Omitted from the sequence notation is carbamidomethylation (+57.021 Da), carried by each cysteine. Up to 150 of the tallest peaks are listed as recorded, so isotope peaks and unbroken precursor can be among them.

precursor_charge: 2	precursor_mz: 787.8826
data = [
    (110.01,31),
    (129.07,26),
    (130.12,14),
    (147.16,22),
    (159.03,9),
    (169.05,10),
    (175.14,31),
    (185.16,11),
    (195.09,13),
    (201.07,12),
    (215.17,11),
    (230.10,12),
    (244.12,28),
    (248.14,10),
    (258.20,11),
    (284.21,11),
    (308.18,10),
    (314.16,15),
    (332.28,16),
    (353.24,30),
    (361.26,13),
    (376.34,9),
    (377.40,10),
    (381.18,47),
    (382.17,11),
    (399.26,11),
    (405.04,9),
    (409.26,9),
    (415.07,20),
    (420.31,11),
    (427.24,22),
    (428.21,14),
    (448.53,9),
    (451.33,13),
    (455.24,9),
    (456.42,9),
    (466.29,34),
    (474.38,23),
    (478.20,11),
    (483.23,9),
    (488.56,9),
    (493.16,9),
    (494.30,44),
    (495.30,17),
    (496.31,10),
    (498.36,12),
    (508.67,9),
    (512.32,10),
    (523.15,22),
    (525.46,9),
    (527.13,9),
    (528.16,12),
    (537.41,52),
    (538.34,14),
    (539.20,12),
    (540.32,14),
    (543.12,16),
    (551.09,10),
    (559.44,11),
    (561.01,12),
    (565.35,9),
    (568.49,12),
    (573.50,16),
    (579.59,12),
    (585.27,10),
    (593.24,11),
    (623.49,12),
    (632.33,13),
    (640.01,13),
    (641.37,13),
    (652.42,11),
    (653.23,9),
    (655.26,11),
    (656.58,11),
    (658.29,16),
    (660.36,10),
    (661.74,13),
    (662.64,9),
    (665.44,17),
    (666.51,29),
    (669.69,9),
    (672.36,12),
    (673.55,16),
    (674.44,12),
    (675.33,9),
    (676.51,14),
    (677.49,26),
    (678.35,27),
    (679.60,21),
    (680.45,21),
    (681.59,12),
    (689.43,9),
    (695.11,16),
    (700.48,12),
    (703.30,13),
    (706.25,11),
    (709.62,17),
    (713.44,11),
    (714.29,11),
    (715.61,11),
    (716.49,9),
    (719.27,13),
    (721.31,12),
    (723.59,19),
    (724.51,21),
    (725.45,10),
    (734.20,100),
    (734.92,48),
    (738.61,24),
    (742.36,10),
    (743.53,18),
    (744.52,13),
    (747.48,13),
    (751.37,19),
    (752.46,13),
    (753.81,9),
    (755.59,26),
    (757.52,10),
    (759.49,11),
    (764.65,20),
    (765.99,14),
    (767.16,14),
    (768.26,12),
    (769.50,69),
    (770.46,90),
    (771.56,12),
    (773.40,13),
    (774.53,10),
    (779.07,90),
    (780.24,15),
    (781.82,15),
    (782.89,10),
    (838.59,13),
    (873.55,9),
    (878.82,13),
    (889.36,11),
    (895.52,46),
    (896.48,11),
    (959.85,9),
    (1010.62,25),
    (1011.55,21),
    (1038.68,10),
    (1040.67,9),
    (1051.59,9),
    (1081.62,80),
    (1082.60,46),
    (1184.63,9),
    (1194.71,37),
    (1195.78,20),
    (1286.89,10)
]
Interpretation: VSGHLADGSVDYAAGR [0.99]
Calculated monoisotopic mass: 1573.7485 Da; Precursor error: +1.4 ppm; Share of listed intensity explained: 28%; Bonds covered: 10 of 15; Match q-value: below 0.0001; Organism: Toxoplasma gondii; Neutral mass: 1573.751 Da
Ion assignments: imm H (110.01); y1 (175.14); b3 (244.12); a4 (353.24); b4 (381.18); b4 isotope (382.17); a5 (466.29); b5 (494.30); b5 isotope (495.30); y5 (537.41); y5 isotope (538.34); b6 (565.35); y6 (652.42); y7 (751.37); p-H2O²⁺ (779.07); y8 (838.59); y9 (895.52); y9 isotope (896.48); y10 (1010.62); b11 (1038.68); y11 (1081.62); y11 isotope (1082.60); y12 (1194.71); y12 isotope (1195.78)

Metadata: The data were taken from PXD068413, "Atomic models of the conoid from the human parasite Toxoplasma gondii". Sampled organism(s): Toxoplasma gondii. Digested with trypsin. Tandem mass spectra were obtained on Orbitrap Eclipse. The fragment scans are low resolution (about ±0.5 m/z).